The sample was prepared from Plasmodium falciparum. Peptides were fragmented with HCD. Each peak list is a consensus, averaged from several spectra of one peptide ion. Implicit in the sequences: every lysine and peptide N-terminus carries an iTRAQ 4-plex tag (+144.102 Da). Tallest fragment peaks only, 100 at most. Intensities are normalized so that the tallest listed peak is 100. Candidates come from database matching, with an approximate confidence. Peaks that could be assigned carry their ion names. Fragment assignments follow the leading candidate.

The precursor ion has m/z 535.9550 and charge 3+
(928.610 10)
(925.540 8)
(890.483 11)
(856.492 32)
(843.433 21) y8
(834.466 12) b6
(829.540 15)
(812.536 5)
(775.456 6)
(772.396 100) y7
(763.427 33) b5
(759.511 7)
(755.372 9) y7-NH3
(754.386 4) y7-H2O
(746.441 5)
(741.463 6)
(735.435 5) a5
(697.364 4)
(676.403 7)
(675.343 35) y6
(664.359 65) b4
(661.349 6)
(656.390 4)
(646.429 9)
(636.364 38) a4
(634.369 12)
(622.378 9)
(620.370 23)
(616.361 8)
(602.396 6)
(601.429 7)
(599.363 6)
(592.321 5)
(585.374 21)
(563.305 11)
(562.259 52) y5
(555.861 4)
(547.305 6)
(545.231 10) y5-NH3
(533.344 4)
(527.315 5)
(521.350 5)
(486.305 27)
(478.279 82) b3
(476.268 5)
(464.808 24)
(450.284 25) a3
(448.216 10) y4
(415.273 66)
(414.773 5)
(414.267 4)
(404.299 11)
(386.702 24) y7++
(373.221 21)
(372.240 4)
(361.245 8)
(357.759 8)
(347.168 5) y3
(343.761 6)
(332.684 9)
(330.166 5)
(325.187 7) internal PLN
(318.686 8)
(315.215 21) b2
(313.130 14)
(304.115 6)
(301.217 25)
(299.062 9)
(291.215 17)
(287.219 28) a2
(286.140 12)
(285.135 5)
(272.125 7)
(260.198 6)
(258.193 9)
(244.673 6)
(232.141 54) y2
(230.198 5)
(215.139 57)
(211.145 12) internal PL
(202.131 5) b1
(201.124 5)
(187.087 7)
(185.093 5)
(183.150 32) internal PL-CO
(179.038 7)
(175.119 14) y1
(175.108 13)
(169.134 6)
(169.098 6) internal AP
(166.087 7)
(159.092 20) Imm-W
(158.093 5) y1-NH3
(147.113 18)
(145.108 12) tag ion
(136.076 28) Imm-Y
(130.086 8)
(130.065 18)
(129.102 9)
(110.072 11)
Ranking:
- GLYWVAPLNTDGR: 0.99
Modifications: only the fixed ones; Bond coverage: 12 of 12; Residues whose order the peaks leave open: none